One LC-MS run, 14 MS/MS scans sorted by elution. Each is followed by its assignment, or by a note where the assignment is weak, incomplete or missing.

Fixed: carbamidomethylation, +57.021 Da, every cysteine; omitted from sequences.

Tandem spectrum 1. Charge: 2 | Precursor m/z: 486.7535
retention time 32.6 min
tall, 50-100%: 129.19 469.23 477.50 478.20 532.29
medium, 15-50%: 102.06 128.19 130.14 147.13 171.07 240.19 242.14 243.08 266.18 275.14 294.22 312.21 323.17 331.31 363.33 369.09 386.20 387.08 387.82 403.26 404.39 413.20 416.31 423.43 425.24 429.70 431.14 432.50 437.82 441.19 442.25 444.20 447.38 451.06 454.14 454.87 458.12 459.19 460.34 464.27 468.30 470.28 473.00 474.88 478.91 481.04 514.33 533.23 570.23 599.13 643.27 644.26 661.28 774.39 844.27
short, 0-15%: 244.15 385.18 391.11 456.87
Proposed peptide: [Gln->pyro-Glu]-QSLEEQKK
Estimated probability: 0.99
Alternative assignments: nothing close
Chemical formula: C41H69N11O16
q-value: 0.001
Order not shown by the fragments: Q1-S2
Matched peaks: 129.19 is y_1-H2O | 147.13 is y_1 | 171.07 is a_2 | 275.14 is y_2 | 294.22 is b_3-H2O | 312.21 is b_3 | 331.31 is y_5++ | 387.82 is y_6++ | 403.26 is y_3 | 441.19 is b_4 | 478.20 is parent-H2O++ | 514.33 is y_4-H2O | 532.29 is y_4 | 533.23 is y_4 isotope | 570.23 is b_5 | 661.28 is y_5 | 774.39 is y_6

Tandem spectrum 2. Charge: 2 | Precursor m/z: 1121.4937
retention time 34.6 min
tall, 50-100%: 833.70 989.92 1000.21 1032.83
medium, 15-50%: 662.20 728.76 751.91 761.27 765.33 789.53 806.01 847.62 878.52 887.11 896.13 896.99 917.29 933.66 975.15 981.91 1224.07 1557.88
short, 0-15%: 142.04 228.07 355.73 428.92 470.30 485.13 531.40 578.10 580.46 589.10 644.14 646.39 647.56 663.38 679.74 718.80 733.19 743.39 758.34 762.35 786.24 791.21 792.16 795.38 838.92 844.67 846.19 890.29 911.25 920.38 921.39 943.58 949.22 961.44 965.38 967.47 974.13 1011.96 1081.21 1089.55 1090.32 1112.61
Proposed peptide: ARQEFEERM[Oxidation]EEESQSQGR
Estimated probability: 0.99
Alternative assignments: nothing close
Chemical formula: C88H140N30O37S
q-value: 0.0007
Order not shown by the fragments: A1-R2, Q3-E4, R8-E10, S13-R18
Matched peaks: 228.07 is b_2 | 485.13 is b_4 | 644.14 is y_6-H2O | 662.20 is y_6 | 663.38 is y_6 isotope | 733.19 is a_6 | 743.39 is b_6-H2O | 761.27 is b_6 | 762.35 is b_6 isotope | 791.21 is y_7 | 806.01 is y_13++ | 890.29 is b_7 | 920.38 is y_8 | 921.39 is y_8 isotope | 1112.61 is parent-H2O++

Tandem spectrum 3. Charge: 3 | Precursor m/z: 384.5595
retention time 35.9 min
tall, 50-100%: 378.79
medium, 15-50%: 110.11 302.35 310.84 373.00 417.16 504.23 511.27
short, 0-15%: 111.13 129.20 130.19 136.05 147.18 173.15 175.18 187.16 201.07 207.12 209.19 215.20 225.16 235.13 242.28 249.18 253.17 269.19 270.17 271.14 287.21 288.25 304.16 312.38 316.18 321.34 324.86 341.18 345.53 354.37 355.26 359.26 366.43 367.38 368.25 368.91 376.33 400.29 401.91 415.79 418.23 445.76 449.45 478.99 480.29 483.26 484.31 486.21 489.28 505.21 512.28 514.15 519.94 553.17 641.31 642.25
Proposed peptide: LRLQHSIER
Estimated probability: 0.99
Alternative assignments: nothing close
Chemical formula: C49H86N18O14
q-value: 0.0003
Order not shown by the fragments: L1-R2, L3-Q4
Matched peaks: 110.11 is imm(H) | 136.05 is b_2++ | 175.18 is y_1 | 270.17 is b_2 | 304.16 is y_2 | 321.34 is y_5++ | 324.86 is b_5++ | 368.25 is b_6++ | 378.79 is parent-H2O+++ | 417.16 is y_3 | 418.23 is y_3 isotope | 504.23 is y_4 | 505.21 is y_4 isotope | 511.27 is b_4 | 512.28 is b_4 isotope | 641.31 is y_5 | 642.25 is y_5 isotope

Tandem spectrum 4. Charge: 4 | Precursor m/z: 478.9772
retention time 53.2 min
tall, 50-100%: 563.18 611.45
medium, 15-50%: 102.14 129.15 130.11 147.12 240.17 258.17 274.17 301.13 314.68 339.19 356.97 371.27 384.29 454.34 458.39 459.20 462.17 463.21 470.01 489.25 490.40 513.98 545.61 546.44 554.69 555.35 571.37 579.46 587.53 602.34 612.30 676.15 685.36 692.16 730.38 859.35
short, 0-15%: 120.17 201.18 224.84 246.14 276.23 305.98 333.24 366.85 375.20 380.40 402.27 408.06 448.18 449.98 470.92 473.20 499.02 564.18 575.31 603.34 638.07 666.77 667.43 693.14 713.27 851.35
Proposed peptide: KGDM[Oxidation]DELEKEM[Oxidation]LSVEK
Estimated probability: 0.99
Alternative assignments: nothing close
Chemical formula: C78H133N19O32S2
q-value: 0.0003
Order not shown by the fragments: K1-D3, E10-M11
Matched peaks: 129.15 is y_1-H2O | 147.12 is y_1 | 276.23 is y_2 | 301.13 is b_3 | 375.20 is y_3 | 448.18 is b_4 | 462.17 is y_4 | 490.40 is y_8++ | 554.69 is y_9++ | 563.18 is b_5 | 564.18 is b_5 isotope | 575.31 is y_5 | 611.45 is y_10++ | 692.16 is b_6 | 693.14 is b_6 isotope | 851.35 is y_7

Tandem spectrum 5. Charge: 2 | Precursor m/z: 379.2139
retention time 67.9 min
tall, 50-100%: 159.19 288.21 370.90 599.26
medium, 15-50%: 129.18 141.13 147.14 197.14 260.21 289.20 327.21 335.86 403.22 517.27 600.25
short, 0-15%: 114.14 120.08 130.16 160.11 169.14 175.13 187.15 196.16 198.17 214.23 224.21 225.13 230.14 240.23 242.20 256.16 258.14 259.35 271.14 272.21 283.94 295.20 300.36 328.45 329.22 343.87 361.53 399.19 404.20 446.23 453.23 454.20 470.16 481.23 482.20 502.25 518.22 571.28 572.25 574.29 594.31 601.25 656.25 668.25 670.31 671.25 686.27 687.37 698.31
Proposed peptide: ASPVDLR
Estimated probability: 0.99
Alternative assignments: nothing close
Chemical formula: C32H56N10O11
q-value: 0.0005
Order not shown by the fragments: none
Matched peaks: 141.13 is b_2-H2O | 159.19 is b_2 | 175.13 is y_1 | 256.16 is b_3 | 271.14 is y_2-NH3 | 288.21 is y_2 | 327.21 is a_4 | 343.87 is y_6++ | 403.22 is y_3 | 404.20 is y_3 isotope | 470.16 is b_5 | 502.25 is y_4 | 599.26 is y_5 | 600.25 is y_5 isotope

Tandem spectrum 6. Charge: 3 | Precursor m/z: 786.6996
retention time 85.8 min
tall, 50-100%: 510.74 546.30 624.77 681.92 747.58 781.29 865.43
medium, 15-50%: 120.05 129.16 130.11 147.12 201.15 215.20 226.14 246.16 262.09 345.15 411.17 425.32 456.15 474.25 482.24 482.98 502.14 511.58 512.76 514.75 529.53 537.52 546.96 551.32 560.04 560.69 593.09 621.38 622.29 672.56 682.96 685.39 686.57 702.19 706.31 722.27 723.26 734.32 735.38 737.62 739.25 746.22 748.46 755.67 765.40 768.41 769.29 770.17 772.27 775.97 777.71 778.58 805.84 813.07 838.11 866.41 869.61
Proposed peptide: M[Oxidation]NGHHQQNGVENMMLFEVVK
Estimated probability: 0.99
Alternative assignments: nothing close
Chemical formula: C99H156N30O31S3
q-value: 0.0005
Order not shown by the fragments: M1-N2, G3-H4, H5-Q7
Matched peaks: 120.05 is imm(F) | 147.12 is y_1 | 246.16 is y_2 | 262.09 is b_2 | 345.15 is y_3 | 425.32 is b_7++ | 456.15 is b_4 | 474.25 is y_4 | 482.24 is b_8++ | 510.74 is b_9++ | 551.32 is b_10-H2O++ | 560.69 is b_10++ | 621.38 is y_5 | 622.29 is y_5 isotope | 624.77 is b_11++ | 681.92 is b_12++ | 734.32 is y_6 | 735.38 is y_6 isotope | 747.58 is b_13++ | 755.67 is y_13++ | 813.07 is b_14++ | 865.43 is y_7 | 866.41 is y_7 isotope | 869.61 is b_15++

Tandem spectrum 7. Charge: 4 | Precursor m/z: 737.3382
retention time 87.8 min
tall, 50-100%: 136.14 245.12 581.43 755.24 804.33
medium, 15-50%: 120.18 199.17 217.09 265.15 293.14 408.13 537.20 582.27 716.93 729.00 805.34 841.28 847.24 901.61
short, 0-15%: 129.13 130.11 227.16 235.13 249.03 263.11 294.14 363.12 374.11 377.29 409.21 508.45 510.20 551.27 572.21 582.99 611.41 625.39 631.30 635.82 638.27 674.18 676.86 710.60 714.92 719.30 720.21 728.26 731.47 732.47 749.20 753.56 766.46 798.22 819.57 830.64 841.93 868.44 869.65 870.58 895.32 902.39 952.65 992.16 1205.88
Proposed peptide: DEYEFDEDDEQDRVPPVDDKHLLK
Estimated probability: 0.99
Alternative assignments: nothing close
Chemical formula: C127H188N32O49
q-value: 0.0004
Order not shown by the fragments: D1-E2, E7-D8, D12-V14, P15-V17, D19-K20, H21-K24
Matched peaks: 120.18 is imm(F) | 129.13 is y_1-H2O | 136.14 is imm(Y) | 217.09 is a_2 | 245.12 is b_2 | 377.29 is y_6++ | 408.13 is b_3 | 409.21 is b_3 isotope | 510.20 is y_4 | 537.20 is b_4 | 581.43 is y_10++ | 716.93 is y_18+++ | 753.56 is y_6 | 755.24 is y_19+++ | 766.46 is y_13++ | 804.33 is y_20+++ | 830.64 is y_14++ | 847.24 is y_21+++ | 868.44 is y_7 | 895.32 is y_15++ | 901.61 is y_22+++ | 952.65 is y_16++ | 1205.88 is y_20++

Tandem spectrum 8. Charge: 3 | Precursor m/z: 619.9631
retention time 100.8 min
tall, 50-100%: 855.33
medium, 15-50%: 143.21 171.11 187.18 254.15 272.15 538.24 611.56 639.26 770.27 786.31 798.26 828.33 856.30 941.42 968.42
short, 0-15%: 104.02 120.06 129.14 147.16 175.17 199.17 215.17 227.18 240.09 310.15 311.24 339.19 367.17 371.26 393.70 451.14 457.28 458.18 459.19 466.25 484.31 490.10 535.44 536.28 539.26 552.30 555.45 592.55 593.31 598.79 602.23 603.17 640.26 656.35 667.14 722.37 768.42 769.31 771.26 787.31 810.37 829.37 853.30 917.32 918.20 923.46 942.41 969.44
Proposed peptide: EKLLGDGDLMM[Oxidation]TSFER
Estimated probability: 0.98
Alternative assignments: nothing close
Chemical formula: C78H128N20O28S2
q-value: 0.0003
Order not shown by the fragments: E1-L3, G5-D6, G7-D8, F14-E15
Matched peaks: 104.02 is imm(M) | 120.06 is imm(F) | 175.17 is y_1 | 240.09 is b_2-H2O | 371.26 is b_3 | 393.70 is y_6++ | 451.14 is y_3 | 459.19 is y_7++ | 466.25 is b_4-H2O | 484.31 is b_4 | 538.24 is y_4 | 539.26 is y_4 isotope | 639.26 is y_5 | 640.26 is y_5 isotope | 656.35 is b_6 | 786.31 is y_6 | 787.31 is y_6 isotope | 810.37 is b_8-H2O | 828.33 is b_8 | 829.37 is b_8 isotope | 917.32 is y_7 | 918.20 is y_7 isotope | 923.46 is b_9-H2O | 941.42 is b_9 | 942.41 is b_9 isotope

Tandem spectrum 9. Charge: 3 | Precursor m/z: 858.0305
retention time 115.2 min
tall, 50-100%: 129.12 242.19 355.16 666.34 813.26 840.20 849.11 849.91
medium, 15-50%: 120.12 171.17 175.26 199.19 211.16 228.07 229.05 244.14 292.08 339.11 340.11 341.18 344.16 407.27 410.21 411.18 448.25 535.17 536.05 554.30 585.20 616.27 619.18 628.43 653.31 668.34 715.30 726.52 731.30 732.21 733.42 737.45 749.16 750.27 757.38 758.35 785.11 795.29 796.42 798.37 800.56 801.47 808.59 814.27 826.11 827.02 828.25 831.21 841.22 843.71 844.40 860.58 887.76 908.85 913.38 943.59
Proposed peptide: GTSLMEDDEEPIVEDVM[Oxidation]MSSEGR
Estimated probability: 0.90
Alternative assignments: nothing close
Chemical formula: C102H166N26O45S3
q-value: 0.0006
Order not shown by the fragments: G1-E6, P11-I12, V13-V16, S20-G22
Matched peaks: 175.26 is y_1 | 228.07 is b_3-H2O | 341.18 is b_4-H2O | 407.27 is y_7++ | 448.25 is y_4 | 535.17 is y_5 | 619.18 is b_6 | 628.43 is y_11++ | 666.34 is y_6 | 733.42 is y_13++ | 813.26 is y_7 | 831.21 is b_15++ or b_8-H2O | 849.11 is b_8 | 849.91 is b_8 isotope

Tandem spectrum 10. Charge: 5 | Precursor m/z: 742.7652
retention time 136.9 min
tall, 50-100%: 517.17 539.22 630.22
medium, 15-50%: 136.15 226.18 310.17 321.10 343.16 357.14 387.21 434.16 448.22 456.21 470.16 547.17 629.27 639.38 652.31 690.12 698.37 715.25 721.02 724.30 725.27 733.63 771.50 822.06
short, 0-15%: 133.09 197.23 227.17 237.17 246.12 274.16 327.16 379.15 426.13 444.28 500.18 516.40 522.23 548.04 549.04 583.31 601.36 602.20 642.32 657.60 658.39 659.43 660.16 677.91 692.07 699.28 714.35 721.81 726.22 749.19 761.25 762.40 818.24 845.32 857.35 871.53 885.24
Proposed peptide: ILCCITPQAPQCYAEYVTYTGSYLLDGKPLSK
Estimated probability: 0.90
Alternative assignments: nothing close
Chemical formula: C166H257N39O51S3
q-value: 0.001
Order not shown by the fragments: I1-C3, P7-Y16, G21-L24, L25-D26, G27-K28, P29-K32
Matched peaks: 136.15 is imm(Y) | 387.21 is b_3 | 444.28 is y_4 | 547.17 is b_4 | 548.04 is b_4 isotope | 629.27 is y_6 | 639.38 is y_12++ | 642.32 is b_5-H2O | 660.16 is b_5 | 690.12 is y_13++ | 761.25 is b_6 | 771.50 is y_14++ | 822.06 is y_15++ | 857.35 is y_8 | 871.53 is y_16++

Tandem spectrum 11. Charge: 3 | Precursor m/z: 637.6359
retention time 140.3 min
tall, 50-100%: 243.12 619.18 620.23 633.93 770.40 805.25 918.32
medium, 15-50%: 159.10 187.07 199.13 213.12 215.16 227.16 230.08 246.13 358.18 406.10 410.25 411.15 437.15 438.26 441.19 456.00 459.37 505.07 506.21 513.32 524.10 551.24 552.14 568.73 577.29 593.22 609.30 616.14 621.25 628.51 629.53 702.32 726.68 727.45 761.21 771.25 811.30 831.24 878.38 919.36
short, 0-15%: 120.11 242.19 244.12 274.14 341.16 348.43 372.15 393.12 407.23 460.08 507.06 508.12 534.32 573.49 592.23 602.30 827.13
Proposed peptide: [Gln->pyro-Glu]-QFISWLQDVDDKYDR
Estimated probability: 0.99
Alternative assignments: nothing close
Chemical formula: C87H123N21O28
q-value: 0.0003
Order not shown by the fragments: Q1-F2, D10-R15
Matched peaks: 120.11 is imm(F) | 159.10 is imm(W) | 372.15 is b_3 | 441.19 is b_4-H2O | 456.00 is y_7++ | 459.37 is b_4 | 513.32 is y_8++ | 577.29 is y_9++ | 633.93 is y_10++ | 770.40 is y_12++ | 811.30 is y_6 | 827.13 is y_13++

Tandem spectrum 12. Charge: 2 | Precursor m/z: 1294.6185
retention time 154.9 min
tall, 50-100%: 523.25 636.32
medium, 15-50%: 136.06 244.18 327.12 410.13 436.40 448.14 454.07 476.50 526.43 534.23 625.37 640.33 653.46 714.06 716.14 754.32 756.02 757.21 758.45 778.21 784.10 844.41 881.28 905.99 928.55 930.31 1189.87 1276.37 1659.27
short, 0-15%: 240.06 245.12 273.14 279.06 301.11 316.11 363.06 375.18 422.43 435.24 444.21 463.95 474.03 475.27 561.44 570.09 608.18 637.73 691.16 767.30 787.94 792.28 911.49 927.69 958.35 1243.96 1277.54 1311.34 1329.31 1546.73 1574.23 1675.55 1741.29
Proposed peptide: [Gln->pyro-Glu]-QQVALLMQM[Oxidation]TAEESANSPVDTTPK
Estimated probability: 0.65
Alternative assignments: [Gln->pyro-Glu]-QQVALLM[Oxidation]QMTAEESANSPVDTTPK [0.25]
Too few site-determining ions to place the modification firmly.
Matched peaks, taking the likeliest candidate: 240.06 is b_2 | 244.18 is y_2 | 327.12 is y_3-H2O | 410.13 is b_4 | 523.25 is b_5 | 636.32 is b_6 | 767.30 is b_7 | 844.41 is y_8 | 911.49 is y_17++ | 958.35 is y_9 | 1546.73 is y_15

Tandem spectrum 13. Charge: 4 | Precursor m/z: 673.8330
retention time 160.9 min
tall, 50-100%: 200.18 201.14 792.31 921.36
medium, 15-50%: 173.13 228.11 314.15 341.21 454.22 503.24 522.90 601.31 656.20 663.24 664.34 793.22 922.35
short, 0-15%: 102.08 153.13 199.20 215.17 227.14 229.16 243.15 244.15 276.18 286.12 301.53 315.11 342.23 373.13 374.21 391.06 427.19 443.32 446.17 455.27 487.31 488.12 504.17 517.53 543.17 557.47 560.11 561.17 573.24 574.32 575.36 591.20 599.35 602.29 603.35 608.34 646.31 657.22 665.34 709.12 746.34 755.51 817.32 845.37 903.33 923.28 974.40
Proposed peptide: NILIM[Oxidation]AGDEASTIAEIIEECGGLEK
Estimated probability: 0.99
Alternative assignments: nothing close
Chemical formula: C113H190N28O43S2
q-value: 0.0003
Order not shown by the fragments: N1-I2, A6-A14, G22-L23, E24-K25
Matched peaks: 200.18 is a_2 | 228.11 is b_2 | 276.18 is y_2 | 341.21 is b_3 | 446.17 is y_4 | 454.22 is b_4 | 503.24 is y_5 | 504.17 is y_5 isotope | 574.32 is y_10++ | 601.31 is b_5 | 663.24 is y_6 | 709.12 is b_14++ | 792.31 is y_7 | 793.22 is y_7 isotope | 903.33 is y_8-H2O | 921.36 is y_8 | 922.35 is y_8 isotope

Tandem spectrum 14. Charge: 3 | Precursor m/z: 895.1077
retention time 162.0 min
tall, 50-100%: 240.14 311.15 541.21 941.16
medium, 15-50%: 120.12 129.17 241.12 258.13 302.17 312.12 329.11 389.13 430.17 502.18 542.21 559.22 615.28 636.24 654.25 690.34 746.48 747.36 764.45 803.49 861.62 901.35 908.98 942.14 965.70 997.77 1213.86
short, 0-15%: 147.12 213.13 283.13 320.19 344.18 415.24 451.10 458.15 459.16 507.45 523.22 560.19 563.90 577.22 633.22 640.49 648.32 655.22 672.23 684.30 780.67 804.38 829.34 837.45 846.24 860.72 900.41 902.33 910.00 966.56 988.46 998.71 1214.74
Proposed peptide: EQAFTILCDILMIFSHQIM[Oxidation]SGGR
Estimated probability: 0.99
Alternative assignments: nothing close
Chemical formula: C117H187N31O35S3
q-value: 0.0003
Order not shown by the fragments: E1-Q2, F4-T5, C8-F14, M19-R23
Matched peaks: 120.12 is imm(F) | 240.14 is b_2-H2O | 258.13 is b_2 | 311.15 is b_3-H2O | 329.11 is b_3 | 523.22 is y_5 | 559.22 is b_5-H2O | 560.19 is b_5-H2O isotope | 577.22 is b_5 | 636.24 is y_6 | 690.34 is b_6 or y_12++ | 764.45 is y_7 | 803.49 is b_7 or y_14++ | 901.35 is y_8 | 902.33 is y_8 isotope | 941.16 is y_16++ | 988.46 is y_9 | 997.77 is y_17++ | 1213.86 is y_21++

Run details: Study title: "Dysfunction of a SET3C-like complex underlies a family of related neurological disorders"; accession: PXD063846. Organism of origin: Mus musculus. The study asks how neurodevelopmental disorder genes TBLR1, ANKRD11 and SETD5 assemble with the NCoR corepressor into a SET3C-like complex, and whether pathogenic missense mutations disrupt it. Tagged wild-type or mutant baits (TBLR1-mCherry in TBLR1-null Flp-In T-REx 293 cells, EGFP-ANKRD11, EGFP-SETD5) were immunoprecipitated in triplicate transfections and co-purifying proteins were identified by mass spectrometry. The sample: material: cells; treatment: bait: wild-type EGFP-ANKRD11. Enzyme: trypsin. The data were collected using HCD fragmentation. The fragment scans are low resolution (about ±0.5 m/z).